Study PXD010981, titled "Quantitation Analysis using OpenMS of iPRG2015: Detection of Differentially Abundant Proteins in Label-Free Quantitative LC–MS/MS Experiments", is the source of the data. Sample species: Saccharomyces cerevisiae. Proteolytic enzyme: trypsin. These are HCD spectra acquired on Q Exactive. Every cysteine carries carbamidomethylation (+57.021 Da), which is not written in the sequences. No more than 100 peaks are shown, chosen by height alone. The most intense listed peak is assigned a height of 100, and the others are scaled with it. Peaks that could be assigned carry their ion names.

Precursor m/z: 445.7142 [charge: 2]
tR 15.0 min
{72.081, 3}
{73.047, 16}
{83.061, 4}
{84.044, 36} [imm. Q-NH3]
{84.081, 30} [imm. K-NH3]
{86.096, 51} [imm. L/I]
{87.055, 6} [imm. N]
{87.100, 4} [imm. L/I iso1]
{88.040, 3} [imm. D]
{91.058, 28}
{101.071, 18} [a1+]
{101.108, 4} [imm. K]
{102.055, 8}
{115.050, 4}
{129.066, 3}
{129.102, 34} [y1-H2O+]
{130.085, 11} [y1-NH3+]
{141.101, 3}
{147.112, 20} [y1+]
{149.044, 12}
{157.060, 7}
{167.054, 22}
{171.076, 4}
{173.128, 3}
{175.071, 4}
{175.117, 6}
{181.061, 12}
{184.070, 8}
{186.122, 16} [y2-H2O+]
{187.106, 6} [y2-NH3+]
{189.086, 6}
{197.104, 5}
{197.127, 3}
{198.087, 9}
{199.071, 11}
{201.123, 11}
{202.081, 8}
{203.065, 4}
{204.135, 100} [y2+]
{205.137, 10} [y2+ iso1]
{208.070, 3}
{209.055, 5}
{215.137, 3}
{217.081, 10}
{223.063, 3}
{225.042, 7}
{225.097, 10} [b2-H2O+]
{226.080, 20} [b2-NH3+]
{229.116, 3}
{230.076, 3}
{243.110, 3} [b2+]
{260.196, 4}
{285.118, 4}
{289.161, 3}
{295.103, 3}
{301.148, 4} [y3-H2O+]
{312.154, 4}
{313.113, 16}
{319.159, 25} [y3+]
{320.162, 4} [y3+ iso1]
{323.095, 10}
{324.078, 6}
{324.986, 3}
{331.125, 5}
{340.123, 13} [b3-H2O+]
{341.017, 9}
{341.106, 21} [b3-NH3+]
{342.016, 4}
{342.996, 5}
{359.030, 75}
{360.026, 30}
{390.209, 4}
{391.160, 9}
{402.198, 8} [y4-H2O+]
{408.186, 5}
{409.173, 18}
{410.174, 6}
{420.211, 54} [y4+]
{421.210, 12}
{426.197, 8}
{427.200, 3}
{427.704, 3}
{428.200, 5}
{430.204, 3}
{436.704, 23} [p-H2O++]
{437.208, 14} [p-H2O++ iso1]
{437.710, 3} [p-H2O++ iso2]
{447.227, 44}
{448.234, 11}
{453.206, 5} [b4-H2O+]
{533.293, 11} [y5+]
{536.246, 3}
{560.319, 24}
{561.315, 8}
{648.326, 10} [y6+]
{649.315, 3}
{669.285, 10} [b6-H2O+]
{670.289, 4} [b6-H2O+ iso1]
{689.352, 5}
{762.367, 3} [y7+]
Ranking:
1. QNDITDGK - 99%
Theoretical neutral mass: 889.4141 Da | Intensity explained: 50% | Backbone bonds with an ion: 7 of 7 | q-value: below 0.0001 | Residues whose order the peaks leave open: none